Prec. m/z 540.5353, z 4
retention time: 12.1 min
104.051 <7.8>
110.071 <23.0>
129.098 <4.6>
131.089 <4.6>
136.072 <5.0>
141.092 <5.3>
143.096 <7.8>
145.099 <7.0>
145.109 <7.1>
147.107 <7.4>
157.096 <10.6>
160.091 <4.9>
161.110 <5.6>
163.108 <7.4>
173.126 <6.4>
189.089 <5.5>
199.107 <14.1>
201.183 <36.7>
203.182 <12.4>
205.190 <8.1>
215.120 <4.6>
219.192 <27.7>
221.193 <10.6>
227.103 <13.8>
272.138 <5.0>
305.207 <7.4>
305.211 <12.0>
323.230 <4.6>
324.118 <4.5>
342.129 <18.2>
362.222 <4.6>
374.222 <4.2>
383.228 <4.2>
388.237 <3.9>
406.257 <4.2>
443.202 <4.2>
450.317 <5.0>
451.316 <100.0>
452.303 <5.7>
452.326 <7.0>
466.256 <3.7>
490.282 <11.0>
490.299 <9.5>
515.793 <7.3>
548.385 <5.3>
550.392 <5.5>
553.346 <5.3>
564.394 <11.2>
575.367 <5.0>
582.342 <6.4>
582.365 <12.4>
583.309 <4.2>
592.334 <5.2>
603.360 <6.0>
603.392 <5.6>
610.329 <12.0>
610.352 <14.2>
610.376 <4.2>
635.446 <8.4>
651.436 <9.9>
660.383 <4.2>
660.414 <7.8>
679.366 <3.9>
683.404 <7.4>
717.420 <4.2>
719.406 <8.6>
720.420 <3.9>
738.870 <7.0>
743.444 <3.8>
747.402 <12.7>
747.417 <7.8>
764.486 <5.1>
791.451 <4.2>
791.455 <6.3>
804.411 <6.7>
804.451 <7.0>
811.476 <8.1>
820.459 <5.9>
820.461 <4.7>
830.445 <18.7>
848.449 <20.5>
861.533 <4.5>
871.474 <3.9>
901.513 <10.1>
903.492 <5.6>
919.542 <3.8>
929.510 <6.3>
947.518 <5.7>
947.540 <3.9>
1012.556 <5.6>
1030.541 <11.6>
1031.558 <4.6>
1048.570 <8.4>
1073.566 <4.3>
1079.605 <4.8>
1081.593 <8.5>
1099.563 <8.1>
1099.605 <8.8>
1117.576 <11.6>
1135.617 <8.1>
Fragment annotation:
| m/z | ion |
|---|---|
| 451.32 | y1 |
| 582.37 | y2 |
| 683.40 | y3 |
| 406.26 | b1 |
| 610.35 | b3 |
| 747.40 | b4 |
| 848.45 | b5 |
| 947.52 | b6 |
| 1048.57 | b7 |
| 1135.62 | b8 |
| 738.87 | b11^2+ |
| 592.33 | b3-H2O |
| 830.45 | b5-H2O |
| 929.51 | b6-H2O |
| 515.79 | b7-H2O^2+ |
| 1117.58 | b8-H2O |
| 820.46 | a5 |
| 324.12 | int(PED-H2O) |
| 342.13 | int(PED) |
| 443.20 | int(FGHT) |
| 104.05 | Imm-M |
| 110.07 | Imm-H |
| 305.21 | intact tag |
Matches:
- (itraq8)-TFGHTVTSPEDTMK(itraq8) (confidence 0.99)
PTMs: an iTRAQ 8-plex tag on the N-terminus and an iTRAQ 8-plex tag on K14; Chemical formula: C80[13C]14H151N23[15N]2O30S; Bond coverage: 10 of 13; Species: Arachis hypogaea; Measured neutral mass: 2158.112 Da; Order not shown by the fragments: F2-G3, P9-D11

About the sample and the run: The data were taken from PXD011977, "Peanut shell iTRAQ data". Organism: Arachis hypogaea. The protease here was trypsin. MS used: TripleTOF 5600.